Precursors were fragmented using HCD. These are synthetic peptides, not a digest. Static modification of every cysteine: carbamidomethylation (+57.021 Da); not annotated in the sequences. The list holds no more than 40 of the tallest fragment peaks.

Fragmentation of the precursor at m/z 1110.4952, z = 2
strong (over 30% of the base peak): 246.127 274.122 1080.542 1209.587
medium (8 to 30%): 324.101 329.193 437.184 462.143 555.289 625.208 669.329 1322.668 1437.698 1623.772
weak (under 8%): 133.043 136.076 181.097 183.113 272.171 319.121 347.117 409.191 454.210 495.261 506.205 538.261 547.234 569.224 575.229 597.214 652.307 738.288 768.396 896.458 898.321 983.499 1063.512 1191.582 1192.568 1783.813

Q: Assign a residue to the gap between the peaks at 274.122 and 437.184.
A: The separation is 163.062, consistent with tyrosine (Y) at residue mass 163.063.

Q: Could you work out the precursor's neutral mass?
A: Applying (m/z − 1.00728) × 2 yields 2218.976 Da.

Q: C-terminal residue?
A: Arginine, i.e. R.

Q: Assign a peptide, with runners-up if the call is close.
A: CLYCWDIEPSQVNPEGPR
How sure: high, 99%

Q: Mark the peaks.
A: 1080.542 (y10+) | 1209.587 (y11+) | 246.127 (a2+) | 274.122 (b2+) | 437.184 (b3+) | 1437.698 (y13+) | 555.289 (y5+) | 329.193 (y3+) | 1322.668 (y12+) | 669.329 (y6+) | 462.143 (internal-CWD) | 1623.772 (y14+) | 324.101 (internal-YC) | 625.208 (internal-YCWD) | 1783.813 (y15+) | 597.214 (b4+) | 898.321 (b6+) | 136.076 (immonium Y) | 347.117 (internal-CW) | 768.396 (y7+) | 1191.582 (y11-H2O+) | 319.121 (internal-CW-CO) | 133.043 (a1+) | 1063.512 (y10-NH3+) | 575.229 (internal-CWDI) | 538.261 (y5-NH3+) | 1192.568 (y11-NH3+) | 652.307 (y6-NH3+) | 409.191 (a3+) | 896.458 (y8+) | 272.171 (y2+) | 569.224 (a4+)

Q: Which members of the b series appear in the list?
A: b2, b3, b4 and b6.